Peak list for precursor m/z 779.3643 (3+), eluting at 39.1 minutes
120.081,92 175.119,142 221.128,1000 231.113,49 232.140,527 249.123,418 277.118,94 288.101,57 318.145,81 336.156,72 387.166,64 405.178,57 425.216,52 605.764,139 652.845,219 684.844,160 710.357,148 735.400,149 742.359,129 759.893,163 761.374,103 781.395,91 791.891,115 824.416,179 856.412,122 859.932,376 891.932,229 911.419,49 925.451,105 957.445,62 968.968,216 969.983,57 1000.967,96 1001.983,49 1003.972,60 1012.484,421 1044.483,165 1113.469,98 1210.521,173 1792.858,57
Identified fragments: 120.08 (immonium F) | 175.12 (y1) | 221.13 (a2) | 231.11 (b2-H2O) | 232.14 (y2) | 249.12 (b2) | 318.15 (b3-H2O) | 336.16 (b3) | 405.18 (b4-H2O) | 652.85 (y13-CH4SO++) | 684.84 (y13++) | 710.36 (y14-CH4SO++) | 742.36 (y14++) | 759.89 (y15-CH4SO++) | 781.40 (y7) | 791.89 (y15++) | 824.42 (y16-CH4SO++) | 856.41 (y16++) | 859.93 (y17-CH4SO++) | 891.93 (y17++) | 925.45 (y18-CH4SO++) | 957.45 (y18++) | 968.97 (y19-CH4SO++) | 1000.97 (y19++) | 1012.48 (y20-CH4SO++) | 1044.48 (y20++)
Best candidate: TFSSMAEVDAAM(+15.99)AARPHSIDGR
Confidence in the match: 99%
Other possibilities: none in contention
Monoisotopic mass: 2335.0685 Da
Precursor error: +1.1 ppm
Intensity explained: 82%
Bonds covered: 11 of 21
Protein match: Heterogeneous nuclear ribonucleoproteins A2/B1 (HNRNPA2B1, P22626)
Protein positions: 68-89
Measured neutral mass: 2335.071 Da

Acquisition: The sample was sourced from Homo sapiens. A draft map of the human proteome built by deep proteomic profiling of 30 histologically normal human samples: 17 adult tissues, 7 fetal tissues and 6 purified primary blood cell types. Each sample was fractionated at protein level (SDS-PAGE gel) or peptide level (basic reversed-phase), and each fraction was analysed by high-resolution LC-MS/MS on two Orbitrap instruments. Sample details: clinical group: histologically normal; time: adult; material: monocytes; extract: basic reversed-phase peptide fractionation; method: basic reversed-phase fractionation, LTQ Orbitrap Elite; fraction: 11. Peptide fragmentation: HCD.